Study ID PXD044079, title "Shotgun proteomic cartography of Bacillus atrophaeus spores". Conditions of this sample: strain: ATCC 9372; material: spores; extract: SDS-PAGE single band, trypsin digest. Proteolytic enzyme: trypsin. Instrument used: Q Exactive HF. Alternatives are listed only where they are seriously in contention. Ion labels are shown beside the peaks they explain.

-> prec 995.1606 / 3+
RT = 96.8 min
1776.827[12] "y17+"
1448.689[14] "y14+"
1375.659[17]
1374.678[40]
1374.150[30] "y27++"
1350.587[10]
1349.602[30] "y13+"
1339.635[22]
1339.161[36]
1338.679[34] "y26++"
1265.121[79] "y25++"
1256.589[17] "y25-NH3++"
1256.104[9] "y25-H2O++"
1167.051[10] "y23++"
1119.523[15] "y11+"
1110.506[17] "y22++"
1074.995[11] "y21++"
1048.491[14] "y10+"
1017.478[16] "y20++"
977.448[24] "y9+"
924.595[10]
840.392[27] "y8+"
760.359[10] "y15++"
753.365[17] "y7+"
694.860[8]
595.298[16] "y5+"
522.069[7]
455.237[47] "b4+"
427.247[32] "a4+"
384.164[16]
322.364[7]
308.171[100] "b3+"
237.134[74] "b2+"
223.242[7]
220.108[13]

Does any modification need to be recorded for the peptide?
No reportable modification.

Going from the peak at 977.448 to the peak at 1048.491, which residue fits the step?
The gap comes to 71.043. The residue that fits is alanine (A), residue mass 71.037.

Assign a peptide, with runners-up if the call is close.
VHAFPVLADGSLEQAVTEAAHSGTGPHER (confidence 99%)

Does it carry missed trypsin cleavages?
No missed cleavages.

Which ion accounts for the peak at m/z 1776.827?
The ion observed at m/z 1776.827 is y17+. It represents the last 17 residues (EQAVTEAAHSGTGPHER), charge 1+.